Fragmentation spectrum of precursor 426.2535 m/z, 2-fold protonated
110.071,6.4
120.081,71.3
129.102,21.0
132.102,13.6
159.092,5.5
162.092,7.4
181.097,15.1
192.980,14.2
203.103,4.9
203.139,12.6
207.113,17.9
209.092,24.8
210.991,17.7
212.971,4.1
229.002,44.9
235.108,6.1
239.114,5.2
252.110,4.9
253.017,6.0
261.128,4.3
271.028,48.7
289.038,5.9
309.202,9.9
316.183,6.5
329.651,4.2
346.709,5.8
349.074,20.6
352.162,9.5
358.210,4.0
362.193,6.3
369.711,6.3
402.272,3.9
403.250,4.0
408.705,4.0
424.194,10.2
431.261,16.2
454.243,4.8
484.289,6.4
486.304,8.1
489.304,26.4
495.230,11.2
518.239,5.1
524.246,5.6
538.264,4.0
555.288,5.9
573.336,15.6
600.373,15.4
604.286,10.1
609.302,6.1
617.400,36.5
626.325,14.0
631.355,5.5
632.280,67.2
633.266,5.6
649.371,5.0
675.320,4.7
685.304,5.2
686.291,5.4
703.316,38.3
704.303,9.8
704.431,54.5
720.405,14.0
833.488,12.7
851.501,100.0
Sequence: FSKSKAAL
Chance of being right: 99%
Monoisotopic mass: 850.4913 Da
Share of listed intensity explained: 43%
Backbone bonds with an ion: 6 of 7
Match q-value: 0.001
Taxon: Homo sapiens
Observed mass: 850.492 Da
Fragment annotation:
110.071,6.4 ?
120.081,71.3 imm F
129.102,21.0 ?
132.102,13.6 y1
159.092,5.5 ?
162.092,7.4 ?
181.097,15.1 ?
192.980,14.2 ?
203.103,4.9 ?
203.139,12.6 y2
207.113,17.9 a2
209.092,24.8 ?
210.991,17.7 ?
212.971,4.1 ?
229.002,44.9 ?
235.108,6.1 b2
239.114,5.2 ?
252.110,4.9 ?
253.017,6.0 ?
261.128,4.3 ?
271.028,48.7 ?
289.038,5.9 ?
309.202,9.9 y6 2+
316.183,6.5 b6-H2O 2+
329.651,4.2 ?
346.709,5.8 ?
349.074,20.6 ?
352.162,9.5 ?
358.210,4.0 internal SKAA
362.193,6.3 ?
369.711,6.3 ?
402.272,3.9 y4
403.250,4.0 ?
408.705,4.0 ?
424.194,10.2 ?
431.261,16.2 internal SKSK
454.243,4.8 ?
484.289,6.4 ?
486.304,8.1 ?
489.304,26.4 y5
495.230,11.2 ?
518.239,5.1 ?
524.246,5.6 ?
538.264,4.0 ?
555.288,5.9 ?
573.336,15.6 ?
600.373,15.4 y6-NH3
604.286,10.1 ?
609.302,6.1 ?
617.400,36.5 y6
626.325,14.0 ?
631.355,5.5 b6-H2O
632.280,67.2 ?
633.266,5.6 ?
649.371,5.0 b6
675.320,4.7 ?
685.304,5.2 ?
686.291,5.4 ?
703.316,38.3 ?
704.303,9.8 ?
704.431,54.5 y7
720.405,14.0 b7
833.488,12.7 ?
851.501,100.0 p

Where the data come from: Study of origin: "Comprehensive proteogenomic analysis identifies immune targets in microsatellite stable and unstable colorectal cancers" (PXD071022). The specimen is from Homo sapiens. Sample details: material: primary tumor tissue (colon); clinical group: colorectal signet ring cell carcinoma; extract: HLA class I peptides (W6/32 immunoprecipitation). These peptides were analyzed without prior protease digestion. Measured on Orbitrap Ascend.